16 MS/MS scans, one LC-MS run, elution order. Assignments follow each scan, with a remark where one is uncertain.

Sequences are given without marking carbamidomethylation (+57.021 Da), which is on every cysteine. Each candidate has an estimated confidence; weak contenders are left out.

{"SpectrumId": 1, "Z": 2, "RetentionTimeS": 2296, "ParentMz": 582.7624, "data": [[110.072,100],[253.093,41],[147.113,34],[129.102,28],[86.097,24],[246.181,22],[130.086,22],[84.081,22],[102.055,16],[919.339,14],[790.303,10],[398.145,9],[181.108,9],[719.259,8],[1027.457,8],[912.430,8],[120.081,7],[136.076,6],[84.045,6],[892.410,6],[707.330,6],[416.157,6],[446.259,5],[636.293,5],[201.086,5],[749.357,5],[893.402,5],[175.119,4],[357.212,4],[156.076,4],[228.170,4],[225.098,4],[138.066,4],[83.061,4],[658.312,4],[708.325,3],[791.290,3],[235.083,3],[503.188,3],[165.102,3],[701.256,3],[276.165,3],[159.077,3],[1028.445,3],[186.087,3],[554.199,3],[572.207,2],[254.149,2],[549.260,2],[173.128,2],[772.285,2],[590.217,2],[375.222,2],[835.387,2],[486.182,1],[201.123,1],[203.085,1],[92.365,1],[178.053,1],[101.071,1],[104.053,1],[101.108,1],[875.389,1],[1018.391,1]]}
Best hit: HDYSSEAEVK - very strong
Elemental formula: C49H73N13O20 | Matched intensity: 77% | Cleavages seen: 9 of 9 | Organism: Glycine max | Order taken from the database: none
Assignments: {"84.05": "immonium E-H2O", "84.08": "immonium K-NH3", "101.11": "immonium K", "102.06": "immonium E", "110.07": "immonium H", "129.10": "y1-H2O", "130.09": "y1-NH3", "136.08": "immonium Y", "147.11": "y1", "201.09": "int(EA)", "225.10": "a2", "228.17": "y2-H2O", "235.08": "b2-H2O", "246.18": "y2", "253.09": "b2", "357.21": "y3-H2O", "375.22": "y3", "398.15": "b3-H2O", "416.16": "b3", "446.26": "y4", "503.19": "b4", "572.21": "b5-H2O", "590.22": "b5", "701.26": "b6-H2O", "719.26": "b6", "749.36": "y7", "772.29": "b7-H2O", "790.30": "b7", "912.43": "y8", "919.34": "b8", "1027.46": "y9"}

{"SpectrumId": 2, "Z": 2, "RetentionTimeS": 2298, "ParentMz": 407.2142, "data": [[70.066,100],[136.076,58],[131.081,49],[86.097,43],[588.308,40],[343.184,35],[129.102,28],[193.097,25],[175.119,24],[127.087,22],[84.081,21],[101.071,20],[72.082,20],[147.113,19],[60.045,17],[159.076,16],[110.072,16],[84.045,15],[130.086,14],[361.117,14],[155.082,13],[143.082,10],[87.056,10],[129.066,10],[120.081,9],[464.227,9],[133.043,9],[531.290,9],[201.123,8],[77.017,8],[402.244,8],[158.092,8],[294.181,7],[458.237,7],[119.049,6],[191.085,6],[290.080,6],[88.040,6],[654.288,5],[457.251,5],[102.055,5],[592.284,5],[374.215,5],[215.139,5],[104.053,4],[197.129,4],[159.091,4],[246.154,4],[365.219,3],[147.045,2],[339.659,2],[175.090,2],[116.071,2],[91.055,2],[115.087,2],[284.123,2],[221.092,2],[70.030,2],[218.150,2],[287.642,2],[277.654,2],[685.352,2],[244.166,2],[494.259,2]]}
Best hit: AGPGENLR - very strong
Elemental formula: C33H56N12O12 | Matched intensity: 40% | Cleavages seen: 5 of 7 | Order taken from the database: A1-G2, N6-L7
Assignments: {"70.07": "immonium P", "84.05": "immonium E-H2O", "86.10": "immonium L/I", "87.06": "immonium N", "101.07": "a2", "102.06": "immonium E", "129.07": "b2", "158.09": "y1-NH3", "175.12": "y1", "284.12": "int(PGE)", "343.18": "y6^2", "402.24": "y3", "531.29": "y4", "588.31": "y5"}

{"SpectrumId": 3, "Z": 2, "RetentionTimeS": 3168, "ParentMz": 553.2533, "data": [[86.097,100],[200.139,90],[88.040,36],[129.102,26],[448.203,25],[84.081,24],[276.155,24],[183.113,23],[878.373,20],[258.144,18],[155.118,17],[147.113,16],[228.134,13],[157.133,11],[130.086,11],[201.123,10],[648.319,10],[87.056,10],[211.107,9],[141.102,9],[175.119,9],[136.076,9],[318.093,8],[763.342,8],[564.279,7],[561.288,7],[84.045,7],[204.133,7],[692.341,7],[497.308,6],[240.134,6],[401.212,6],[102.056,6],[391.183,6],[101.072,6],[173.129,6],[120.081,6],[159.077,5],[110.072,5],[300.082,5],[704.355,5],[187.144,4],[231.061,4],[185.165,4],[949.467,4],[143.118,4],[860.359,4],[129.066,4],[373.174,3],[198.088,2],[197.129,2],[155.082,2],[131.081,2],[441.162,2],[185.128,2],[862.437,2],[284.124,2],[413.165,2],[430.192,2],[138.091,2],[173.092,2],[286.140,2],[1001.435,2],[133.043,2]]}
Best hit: NLDDSIGDEK - very strong
Elemental formula: C44H72N12O21 | Matched intensity: 76% | Cleavages seen: 8 of 9 | Organism: Glycine max | Order taken from the database: N1-L2
Assignments: {"84.05": "immonium E-H2O", "84.08": "immonium K-NH3", "86.10": "immonium L/I", "87.06": "a1", "88.04": "immonium D", "102.06": "immonium E", "129.10": "y1-H2O", "130.09": "y1-NH3", "147.11": "y1", "173.13": "int(SI-CO)", "183.11": "int(SI-H2O)", "200.14": "a2", "201.12": "int(SI)", "211.11": "b2-NH3", "228.13": "b2", "231.06": "int(DD)", "258.14": "y2-H2O", "276.16": "y2", "286.14": "int(IGD)", "300.08": "int(DDS-H2O)", "318.09": "int(DDS)", "373.17": "y3-H2O", "391.18": "y3", "430.19": "y4-H2O", "441.16": "b4-NH3", "448.20": "y4", "561.29": "y5", "648.32": "y6", "763.34": "y7", "860.36": "y8-H2O", "878.37": "y8"}

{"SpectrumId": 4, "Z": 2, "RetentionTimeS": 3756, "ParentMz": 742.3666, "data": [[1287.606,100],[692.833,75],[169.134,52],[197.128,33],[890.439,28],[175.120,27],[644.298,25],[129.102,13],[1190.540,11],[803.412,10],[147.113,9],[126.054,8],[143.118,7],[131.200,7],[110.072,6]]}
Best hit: VPPGNESGNATWVR - strong
Elemental formula: C64H98N20O21 | Matched intensity: 88% | Cleavages seen: 6 of 13 | Order taken from the database: G4-E6, G8-V13
Assignments: {"169.13": "a2", "175.12": "y1", "197.13": "b2", "644.30": "y12^2", "692.83": "y13^2", "803.41": "y7", "890.44": "y8", "1190.54": "y11", "1287.61": "y12"}

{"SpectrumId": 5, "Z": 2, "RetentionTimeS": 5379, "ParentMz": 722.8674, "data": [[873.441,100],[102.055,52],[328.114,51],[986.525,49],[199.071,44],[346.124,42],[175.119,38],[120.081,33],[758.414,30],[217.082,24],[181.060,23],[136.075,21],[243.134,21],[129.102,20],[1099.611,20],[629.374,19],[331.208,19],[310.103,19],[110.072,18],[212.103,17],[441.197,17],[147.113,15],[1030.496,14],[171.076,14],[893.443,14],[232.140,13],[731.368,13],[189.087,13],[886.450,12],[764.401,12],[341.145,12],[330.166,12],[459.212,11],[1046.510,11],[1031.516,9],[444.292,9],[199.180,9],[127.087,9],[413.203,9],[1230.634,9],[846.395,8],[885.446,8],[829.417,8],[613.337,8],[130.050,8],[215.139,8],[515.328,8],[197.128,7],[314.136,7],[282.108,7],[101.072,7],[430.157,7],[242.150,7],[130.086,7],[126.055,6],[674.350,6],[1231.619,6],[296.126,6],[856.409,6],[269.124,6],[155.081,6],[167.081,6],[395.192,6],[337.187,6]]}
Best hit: ESELIDENALGVR - very strong
Elemental formula: C60H101N17O24 | Matched intensity: 57% | Cleavages seen: 10 of 12 | Order taken from the database: E1-S2, G11-V12
Assignments: {"102.06": "a1", "175.12": "y1", "189.09": "a2", "199.07": "b2-H2O", "215.14": "int(EL-CO)", "217.08": "b2", "242.15": "int(ALG)", "243.13": "int(EL)", "328.11": "b3-H2O", "330.17": "int(SEL)", "331.21": "y3", "346.12": "b3", "430.16": "int(DENA)", "441.20": "b4-H2O", "444.29": "y4", "459.21": "b4", "515.33": "y5", "629.37": "y6", "758.41": "y7", "856.41": "y8-NH3", "873.44": "y8", "986.53": "y9", "1099.61": "y10"}

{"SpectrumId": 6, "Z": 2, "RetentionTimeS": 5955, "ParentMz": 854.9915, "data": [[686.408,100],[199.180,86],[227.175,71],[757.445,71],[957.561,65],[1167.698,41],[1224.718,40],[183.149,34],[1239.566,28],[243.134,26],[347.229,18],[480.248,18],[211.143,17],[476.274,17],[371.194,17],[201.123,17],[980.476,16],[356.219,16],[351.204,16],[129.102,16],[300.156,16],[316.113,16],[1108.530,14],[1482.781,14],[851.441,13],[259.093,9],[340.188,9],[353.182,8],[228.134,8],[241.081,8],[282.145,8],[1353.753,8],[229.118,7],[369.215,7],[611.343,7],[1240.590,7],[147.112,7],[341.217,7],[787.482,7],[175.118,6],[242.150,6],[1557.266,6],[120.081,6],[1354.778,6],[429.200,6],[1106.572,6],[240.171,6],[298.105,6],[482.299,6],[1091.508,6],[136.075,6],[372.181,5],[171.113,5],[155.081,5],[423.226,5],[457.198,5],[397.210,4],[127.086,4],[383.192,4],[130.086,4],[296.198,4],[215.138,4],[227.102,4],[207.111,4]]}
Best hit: IIEEGPITVAPIETVK - very strong
Elemental formula: C78H133N17O25 | Matched intensity: 71% | Cleavages seen: 10 of 15 | Order taken from the database: P6-I7, T8-V9, P11-I12, T14-V15
Assignments: {"127.09": "int(GP-CO)", "129.10": "y1-H2O", "130.09": "y1-NH3", "147.11": "y1", "155.08": "int(GP)", "171.11": "int(VA)", "183.15": "int(PI-CO)", "199.18": "a2", "201.12": "int(TV)", "211.14": "int(PI)", "215.14": "int(IT)", "227.18": "b2", "241.08": "int(EE-H2O)", "243.13": "int(IE)", "259.09": "int(EE)", "298.11": "int(EEG-H2O)", "316.11": "int(EEG)", "340.19": "int(PIE)", "347.23": "y3", "356.22": "b3", "369.22": "int(GPIT)", "397.21": "int(EGPI)", "429.20": "int(IEEG)", "476.27": "y4", "482.30": "int(PITVA)", "686.41": "y6", "757.45": "y7", "957.56": "y9", "1167.70": "y11", "1224.72": "y12", "1353.75": "y13"}

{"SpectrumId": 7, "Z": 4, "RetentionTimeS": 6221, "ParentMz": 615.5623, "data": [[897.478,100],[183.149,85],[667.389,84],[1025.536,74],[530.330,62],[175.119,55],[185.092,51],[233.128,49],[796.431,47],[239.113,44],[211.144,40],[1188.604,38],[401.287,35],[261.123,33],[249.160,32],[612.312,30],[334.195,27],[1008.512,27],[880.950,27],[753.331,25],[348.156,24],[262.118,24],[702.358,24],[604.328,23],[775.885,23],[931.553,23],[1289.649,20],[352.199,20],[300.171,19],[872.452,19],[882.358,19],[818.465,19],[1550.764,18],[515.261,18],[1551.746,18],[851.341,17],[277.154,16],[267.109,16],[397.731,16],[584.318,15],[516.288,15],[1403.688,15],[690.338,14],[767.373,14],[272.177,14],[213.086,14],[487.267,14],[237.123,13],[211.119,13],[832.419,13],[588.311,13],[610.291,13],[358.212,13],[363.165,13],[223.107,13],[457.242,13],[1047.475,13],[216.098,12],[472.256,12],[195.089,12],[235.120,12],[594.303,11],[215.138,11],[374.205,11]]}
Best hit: SPYLTHPIFNTYQTEHELLR - very strong
Elemental formula: C113H167N29O33 | Matched intensity: 75% | Cleavages seen: 14 of 19 | Organism: Glycine max | Order taken from the database: S1-P2, L4-H6, P7-I8
Assignments: {"175.12": "y1", "183.15": "int(PI-CO)", "185.09": "b2", "211.12": "int(TH-CO)", "211.14": "int(PI)", "215.14": "int(LT)", "216.10": "int(NT)", "233.13": "int(PY-CO)", "235.12": "int(HP)", "239.11": "int(TH)", "249.16": "int(YL-CO)", "261.12": "int(PY)", "262.12": "int(FN)", "267.11": "int(EH)", "277.15": "int(YL)", "334.20": "y5^2", "348.16": "b3", "352.20": "int(LTH)", "358.21": "int(PIF)", "363.17": "int(FNT)", "374.21": "int(PYL)", "401.29": "y3", "472.26": "int(PIFN)", "515.26": "int(YLTH)", "530.33": "y4", "612.31": "int(PYLTH)", "667.39": "y5", "767.37": "y12-NH3^2", "775.89": "y12^2", "796.43": "y6", "880.95": "y14^2", "897.48": "y7", "1008.51": "y8-NH3", "1025.54": "y8", "1188.60": "y9", "1289.65": "y10", "1403.69": "y11", "1550.76": "y12"}

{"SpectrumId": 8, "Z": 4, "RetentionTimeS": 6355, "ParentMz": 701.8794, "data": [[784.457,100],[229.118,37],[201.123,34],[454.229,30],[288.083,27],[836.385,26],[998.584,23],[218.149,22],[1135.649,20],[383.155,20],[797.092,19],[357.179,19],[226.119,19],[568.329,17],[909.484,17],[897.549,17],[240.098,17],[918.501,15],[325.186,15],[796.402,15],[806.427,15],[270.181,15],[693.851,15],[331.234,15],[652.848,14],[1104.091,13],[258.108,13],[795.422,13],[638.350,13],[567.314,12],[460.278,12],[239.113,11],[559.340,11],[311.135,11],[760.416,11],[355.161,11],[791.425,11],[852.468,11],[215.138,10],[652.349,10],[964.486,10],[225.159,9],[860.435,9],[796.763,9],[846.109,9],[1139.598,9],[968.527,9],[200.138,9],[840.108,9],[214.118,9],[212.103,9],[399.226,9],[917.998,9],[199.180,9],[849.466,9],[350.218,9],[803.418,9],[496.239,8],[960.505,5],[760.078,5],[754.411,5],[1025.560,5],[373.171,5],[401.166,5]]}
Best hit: AVVEQAGTLTHTSNIFHTIPQVELAK - very strong
Elemental formula: C125H202N34O39 | Matched intensity: 52% | Cleavages seen: 15 of 25 | Order taken from the database: A1-V3, G7-L9, T12-F16, P20-Q21, A25-K26
Assignments: {"200.14": "y2-H2O", "201.12": "y2-NH3", "218.15": "y2", "270.18": "b3", "325.19": "int(PQV)", "331.23": "y3", "357.18": "int(VEQ)", "399.23": "b4", "454.23": "int(PQVE)", "460.28": "y4", "559.34": "y5", "567.31": "int(PQVEL)", "568.33": "y10^2", "638.35": "int(PQVELA)", "760.08": "y21^3", "760.42": "y21^3+i", "784.46": "y7", "849.47": "y15^2", "897.55": "y8", "909.48": "y16-NH3^2", "918.00": "y16^2", "918.50": "y16^2+i", "968.53": "y17^2", "998.58": "y9", "1104.09": "y20^2", "1135.65": "y10", "1139.60": "y21^2"}

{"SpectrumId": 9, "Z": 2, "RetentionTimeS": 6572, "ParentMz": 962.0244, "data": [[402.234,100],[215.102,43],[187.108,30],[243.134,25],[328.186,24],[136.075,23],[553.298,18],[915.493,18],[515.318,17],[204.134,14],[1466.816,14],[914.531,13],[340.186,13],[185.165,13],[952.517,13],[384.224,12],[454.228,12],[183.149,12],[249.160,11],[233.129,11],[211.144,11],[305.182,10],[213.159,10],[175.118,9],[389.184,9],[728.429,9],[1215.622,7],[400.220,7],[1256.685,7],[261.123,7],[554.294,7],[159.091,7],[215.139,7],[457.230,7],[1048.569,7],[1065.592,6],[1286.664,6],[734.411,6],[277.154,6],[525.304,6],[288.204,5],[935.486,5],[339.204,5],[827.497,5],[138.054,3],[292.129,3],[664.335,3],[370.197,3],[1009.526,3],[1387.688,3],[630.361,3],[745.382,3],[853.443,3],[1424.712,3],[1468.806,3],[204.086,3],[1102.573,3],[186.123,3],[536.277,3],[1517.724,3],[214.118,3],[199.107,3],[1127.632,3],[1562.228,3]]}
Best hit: DVIEPLENVSVNVIPTGK - very strong
Elemental formula: C85H143N21O29 | Matched intensity: 68% | Cleavages seen: 12 of 17 | Order taken from the database: D1-V2, P5-L6, N8-V9, N12-V13, G17-K18
Assignments: {"183.15": "int(PL-CO)", "185.17": "int(VI-CO)", "186.12": "y2-H2O", "187.11": "a2", "199.11": "int(PT)", "204.13": "y2", "211.14": "int(PL)", "213.16": "int(VI)", "214.12": "int(NV)", "215.10": "b2", "215.14": "int(IE-CO)", "243.13": "int(IE)", "305.18": "y3", "328.19": "b3", "340.19": "int(IEP)", "384.22": "y4-H2O", "400.22": "int(NVSV)", "402.23": "y4", "454.23": "int(PLEN)", "457.23": "b4", "515.32": "y5", "536.28": "b5-H2O", "553.30": "int(PLENV)", "728.43": "y7", "827.50": "y8", "914.53": "y9", "1009.53": "b9", "1127.63": "y11", "1256.69": "y12", "1466.82": "y14"}

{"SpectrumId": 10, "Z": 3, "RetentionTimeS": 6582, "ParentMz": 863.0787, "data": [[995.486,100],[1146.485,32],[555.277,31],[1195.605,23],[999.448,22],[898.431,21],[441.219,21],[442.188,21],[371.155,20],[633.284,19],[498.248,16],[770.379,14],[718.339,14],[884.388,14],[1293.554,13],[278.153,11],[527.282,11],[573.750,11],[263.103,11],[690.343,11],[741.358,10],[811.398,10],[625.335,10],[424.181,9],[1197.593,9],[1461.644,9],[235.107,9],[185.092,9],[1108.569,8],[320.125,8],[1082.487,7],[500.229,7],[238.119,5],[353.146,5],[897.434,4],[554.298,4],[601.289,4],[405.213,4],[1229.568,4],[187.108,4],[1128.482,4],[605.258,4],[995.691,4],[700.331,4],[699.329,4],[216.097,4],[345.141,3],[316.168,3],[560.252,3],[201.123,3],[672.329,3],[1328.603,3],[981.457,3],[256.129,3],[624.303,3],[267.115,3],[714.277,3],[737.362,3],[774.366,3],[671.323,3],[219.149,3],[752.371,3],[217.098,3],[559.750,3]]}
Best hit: FDGITHVGGDM(+15.99)FVSIPSADAIYMK - very strong
Elemental formula: C116H175N27O36S2 | Matched intensity: 70% | Cleavages seen: 16 of 23 | Organism: Glycine max | Order taken from the database: F1-D2, I4-H6, G8-D10, A18-D19, M23-K24
Assignments: {"185.09": "int(PS)", "187.11": "int(VS)", "201.12": "int(SI)", "235.11": "a2", "238.12": "int(PSA-H2O)", "256.13": "int(PSA)", "263.10": "b2", "278.15": "y2", "320.13": "b3", "345.14": "int(SADA)", "371.16": "int(PSAD)", "441.22": "y3", "498.25": "y9^2", "500.23": "b10^2", "554.30": "y4", "555.28": "int(PSADAI)", "573.75": "b11^2", "625.34": "y5", "671.32": "b6", "752.37": "b7-H2O", "770.38": "b7", "811.40": "y7", "898.43": "y8", "981.46": "b10-H2O", "995.49": "y9", "999.45": "b10", "1082.49": "b11-CH4SO", "1108.57": "y10", "1128.48": "b11-H2O", "1146.49": "b11", "1195.61": "y11", "1293.55": "b12", "1461.64": "b14-H2O"}

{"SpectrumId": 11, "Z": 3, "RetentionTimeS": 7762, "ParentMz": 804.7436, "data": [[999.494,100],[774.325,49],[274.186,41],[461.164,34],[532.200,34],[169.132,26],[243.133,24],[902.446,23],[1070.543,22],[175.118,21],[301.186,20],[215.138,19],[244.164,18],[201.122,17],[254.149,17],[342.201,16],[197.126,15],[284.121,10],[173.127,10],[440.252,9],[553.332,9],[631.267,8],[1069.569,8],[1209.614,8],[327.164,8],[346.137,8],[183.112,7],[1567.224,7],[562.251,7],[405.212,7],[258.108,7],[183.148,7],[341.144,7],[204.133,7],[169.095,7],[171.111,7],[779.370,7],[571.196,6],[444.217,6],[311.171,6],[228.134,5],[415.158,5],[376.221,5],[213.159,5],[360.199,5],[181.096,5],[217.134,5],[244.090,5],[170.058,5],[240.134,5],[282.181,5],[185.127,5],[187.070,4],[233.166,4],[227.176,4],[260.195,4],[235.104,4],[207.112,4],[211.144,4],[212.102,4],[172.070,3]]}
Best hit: SLFGIEIEPADGLAPVWNNDVR - strong
Elemental formula: C109H166N28O34 | Matched intensity: 36% | Cleavages seen: 7 of 21 | Order taken from the database: S1-L2, F3-G4, I5-L13, V16-D20
Assignments: {"173.13": "a2", "175.12": "y1", "183.11": "b2-H2O", "201.12": "b2", "244.09": "int(ADG)", "274.19": "y2", "282.18": "int(LAP)", "284.12": "int(PAD)", "341.14": "int(PADG)", "405.21": "b4", "902.45": "y7", "999.49": "y8", "1070.54": "y9"}

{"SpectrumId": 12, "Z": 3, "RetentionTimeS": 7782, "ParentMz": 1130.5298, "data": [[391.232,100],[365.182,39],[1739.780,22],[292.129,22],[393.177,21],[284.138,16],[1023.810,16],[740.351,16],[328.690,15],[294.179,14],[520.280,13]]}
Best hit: SAAYQPWMWNVGNHEVEFLPEVGEVEPFK - weak
Assignments: {"284.14": "int(PW)", "292.13": "int(YQ)", "294.18": "y2", "365.18": "a4", "391.23": "y3", "393.18": "b4", "520.28": "y4"}

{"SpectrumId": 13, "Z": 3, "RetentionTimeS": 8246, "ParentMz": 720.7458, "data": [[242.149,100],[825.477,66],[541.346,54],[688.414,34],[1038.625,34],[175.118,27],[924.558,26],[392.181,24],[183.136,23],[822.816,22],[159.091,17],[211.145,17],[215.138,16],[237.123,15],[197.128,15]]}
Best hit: LQLTYLDLYLVHFPVAVR - strong
Elemental formula: C105H162N24O25 | Matched intensity: 74% | Cleavages seen: 6 of 17 | Organism: Glycine max | Order taken from the database: L1-Q2, L3-L10, P14-V17
Assignments: {"175.12": "y1", "197.13": "int(PV)", "215.14": "int(LT)", "242.15": "b2", "392.18": "int(YLD)", "541.35": "y5", "688.41": "y6", "825.48": "y7", "924.56": "y8"}

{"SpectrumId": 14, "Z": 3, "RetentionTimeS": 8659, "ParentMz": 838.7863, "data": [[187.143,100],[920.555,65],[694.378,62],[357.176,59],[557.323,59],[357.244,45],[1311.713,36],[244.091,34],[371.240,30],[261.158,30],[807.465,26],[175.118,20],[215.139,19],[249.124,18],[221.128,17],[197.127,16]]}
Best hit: TLQDLQLDYLDLYLIHWPVR - strong
Elemental formula: C119H180N28O32 | Matched intensity: 83% | Cleavages seen: 8 of 19 | Organism: Glycine max | Order taken from the database: T1-L2, Q3-L10, D11-Y13, P18-V19
Assignments: {"175.12": "y1", "187.14": "a2", "197.13": "b2-H2O", "215.14": "b2", "244.09": "int(QD)", "357.18": "int(LQD)", "371.24": "y3", "557.32": "y4", "694.38": "y5", "807.47": "y6", "920.56": "y7", "1311.71": "y10"}

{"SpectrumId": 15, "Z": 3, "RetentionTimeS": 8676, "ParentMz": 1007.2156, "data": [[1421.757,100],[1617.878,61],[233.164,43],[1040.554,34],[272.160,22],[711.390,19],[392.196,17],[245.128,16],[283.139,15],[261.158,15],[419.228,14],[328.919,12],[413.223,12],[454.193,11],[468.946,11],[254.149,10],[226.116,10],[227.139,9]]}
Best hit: TAVFVLSTLQQVDPVPGQVAALVLCHTR - weak
Assignments: {"254.15": "b3-H2O", "272.16": "b3", "283.14": "int(PGQ)", "413.22": "y3", "419.23": "b4", "711.39": "y13^2", "1040.55": "y9", "1421.76": "y13", "1617.88": "y15"}

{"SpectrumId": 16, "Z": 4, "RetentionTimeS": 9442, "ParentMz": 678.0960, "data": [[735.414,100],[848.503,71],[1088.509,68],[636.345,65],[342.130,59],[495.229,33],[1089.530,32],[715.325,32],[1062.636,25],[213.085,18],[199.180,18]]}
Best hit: HTGHAIQEDVPDEFATLIVNFISR - strong
Elemental formula: C121H185N33O38 | Matched intensity: 87% | Cleavages seen: 7 of 23 | Order taken from the database: H1-D9, P11-E13, F14-A15, T16-L17, N20-R24
Assignments: {"342.13": "int(PDE)", "495.23": "b9^2", "636.35": "y5", "715.33": "b13^2", "735.41": "y6", "848.50": "y7", "1062.64": "y9", "1088.51": "b10"}

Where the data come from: Sample organism: Glycine max. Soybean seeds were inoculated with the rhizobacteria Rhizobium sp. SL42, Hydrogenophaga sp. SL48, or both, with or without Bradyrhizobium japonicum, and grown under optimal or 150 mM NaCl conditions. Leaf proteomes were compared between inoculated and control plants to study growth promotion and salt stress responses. Sample conditions: material: leaf; setting: growth chamber, vermiculite; time: 28 days after planting. The protease used was trypsin. The spectra were recorded on Q Exactive HF.